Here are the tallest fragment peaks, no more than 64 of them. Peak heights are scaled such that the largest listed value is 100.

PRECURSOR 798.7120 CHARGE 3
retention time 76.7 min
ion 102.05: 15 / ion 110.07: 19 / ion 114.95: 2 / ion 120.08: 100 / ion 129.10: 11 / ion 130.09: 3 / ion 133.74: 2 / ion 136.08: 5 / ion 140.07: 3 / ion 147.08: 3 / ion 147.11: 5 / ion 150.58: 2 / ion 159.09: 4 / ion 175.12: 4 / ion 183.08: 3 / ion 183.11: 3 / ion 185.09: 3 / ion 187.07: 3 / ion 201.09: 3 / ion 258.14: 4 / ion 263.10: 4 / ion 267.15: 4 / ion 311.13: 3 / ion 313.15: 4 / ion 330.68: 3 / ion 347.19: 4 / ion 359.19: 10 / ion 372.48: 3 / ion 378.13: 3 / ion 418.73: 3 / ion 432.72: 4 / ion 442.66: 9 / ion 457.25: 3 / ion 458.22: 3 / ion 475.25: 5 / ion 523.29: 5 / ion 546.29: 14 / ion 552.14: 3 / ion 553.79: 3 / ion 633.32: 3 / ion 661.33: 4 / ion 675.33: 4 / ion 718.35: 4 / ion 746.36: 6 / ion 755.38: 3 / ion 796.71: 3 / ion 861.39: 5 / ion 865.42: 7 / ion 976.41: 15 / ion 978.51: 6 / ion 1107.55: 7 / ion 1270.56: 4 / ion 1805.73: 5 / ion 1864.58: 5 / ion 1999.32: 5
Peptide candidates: {"QTTPLHGFIEFFDDAEAQAEK": 0.90}
Mods: none
Formula: C108H156N26O36
Calculated monoisotopic mass: 2393.1176 Da
Mass error: -1.4 ppm
Protein match: Glutamyl-tRNA(Gln) amidotransferase subunit A (gatA, A0AA87TEE6)
Position in protein: 40-60
Residues whose order the peaks leave open: Q1-E10, A19-E20
Assigned peaks:
ion 102.05: 15 immonium E / ion 110.07: 19 immonium H / ion 114.95: 2 ? / ion 120.08: 100 immonium F / ion 129.10: 11 y(1)-18 / ion 130.09: 3 y(1)-17 / ion 133.74: 2 ? / ion 136.08: 5 ? / ion 140.07: 3 ? / ion 147.08: 3 ? / ion 147.11: 5 y(1) / ion 150.58: 2 ? / ion 159.09: 4 ? / ion 175.12: 4 ? / ion 183.08: 3 int AE-18 / ion 183.11: 3 ? / ion 185.09: 3 ? / ion 187.07: 3 int DA / ion 201.09: 3 int AE / ion 258.14: 4 y(2)-18 / ion 263.10: 4 int FD / ion 267.15: 4 ? / ion 311.13: 3 ? / ion 313.15: 4 b(3)-18 / ion 330.68: 3 b(6)-18^2 / ion 347.19: 4 y(3) / ion 359.19: 10 b(7)-18^2 / ion 372.48: 3 ? / ion 378.13: 3 int FDD / ion 418.73: 3 ? / ion 432.72: 4 b(8)-18^2 / ion 442.66: 9 ? / ion 457.25: 3 y(4)-18 / ion 458.22: 3 y(4)-17 / ion 475.25: 5 y(4) / ion 523.29: 5 b(5)-18 / ion 546.29: 14 y(5) / ion 552.14: 3 ? / ion 553.79: 3 b(10)-18^2 / ion 633.32: 3 ? / ion 661.33: 4 b(6)-17 / ion 675.33: 4 y(6) / ion 718.35: 4 b(7)-17 / ion 746.36: 6 y(7) / ion 755.38: 3 ? / ion 796.71: 3 ? / ion 861.39: 5 y(8) / ion 865.42: 7 b(8)-17 / ion 976.41: 15 y(9) / ion 978.51: 6 b(9)-17 / ion 1107.55: 7 b(10)-17 / ion 1270.56: 4 y(11) / ion 1805.73: 5 ? / ion 1864.58: 5 ? / ion 1999.32: 5 ?

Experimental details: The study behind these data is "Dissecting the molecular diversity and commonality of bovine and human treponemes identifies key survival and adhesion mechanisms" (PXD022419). Recorded for this sample: material: cell pellet. Digestion protease: trypsin. Spectrometer: Q Exactive.